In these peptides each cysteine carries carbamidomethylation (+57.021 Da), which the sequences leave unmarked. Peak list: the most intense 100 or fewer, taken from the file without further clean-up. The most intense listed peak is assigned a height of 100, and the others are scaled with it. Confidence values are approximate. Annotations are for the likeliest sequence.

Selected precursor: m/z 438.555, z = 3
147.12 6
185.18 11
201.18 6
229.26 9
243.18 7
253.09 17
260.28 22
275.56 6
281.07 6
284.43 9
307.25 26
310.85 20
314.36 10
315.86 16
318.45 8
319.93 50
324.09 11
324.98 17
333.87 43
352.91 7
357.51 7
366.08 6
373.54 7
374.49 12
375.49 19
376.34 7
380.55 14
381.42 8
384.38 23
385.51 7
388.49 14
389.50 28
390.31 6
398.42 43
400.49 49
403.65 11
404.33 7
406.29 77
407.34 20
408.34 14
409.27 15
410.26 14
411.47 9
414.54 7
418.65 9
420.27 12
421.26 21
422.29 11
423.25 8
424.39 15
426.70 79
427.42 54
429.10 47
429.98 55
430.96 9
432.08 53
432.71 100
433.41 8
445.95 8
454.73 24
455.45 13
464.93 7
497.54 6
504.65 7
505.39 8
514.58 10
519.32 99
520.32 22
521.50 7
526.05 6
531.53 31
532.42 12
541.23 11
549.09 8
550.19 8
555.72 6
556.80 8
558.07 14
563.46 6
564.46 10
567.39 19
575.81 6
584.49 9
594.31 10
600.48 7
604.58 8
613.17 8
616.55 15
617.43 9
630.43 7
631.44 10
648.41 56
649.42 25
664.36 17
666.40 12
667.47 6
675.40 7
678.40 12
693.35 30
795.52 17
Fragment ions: 147.12 [y1] | 307.25 [y2] | 406.29 [y3] | 519.32 [y4] | 648.41 [y5] | 374.49 [y6^2] | 531.53 [y9^2] | 400.49 [y10^3] | 253.09 [b2] | 567.39 [b5] | 284.43 [b5^2] | 666.40 [b6] | 333.87 [b6^2] | 795.52 [b7] | 398.42 [b7^2] | 454.73 [b8^2] | 584.49 [b10^2] | 420.27 [b4-H2O] | 421.26 [b4-NH3] | 324.98 [y5^2 or b6-H2O^2] | 432.71 [parent-H2O^3] | 407.34 [y3 isotope] | 520.32 [y4 isotope] | 649.42 [y5 isotope] | 667.47 [b6 isotope]
Leading candidate: DHKGEVEIVCK
Conf.: 99%
PTMs: only the fixed ones; Calculated mass: 1312.6445 Da; Intensity explained: 42%; Observed mass: 1312.643 Da; Residues whose order the peaks leave open: K3-E5

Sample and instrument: Sample organism: Magallana gigas. Experimental condition: material: gill mitochondria; extract: phosphoprotein-enriched mitochondrial proteins. The digestion used trypsin. MS2 resolution: low (0.5 m/z tolerance).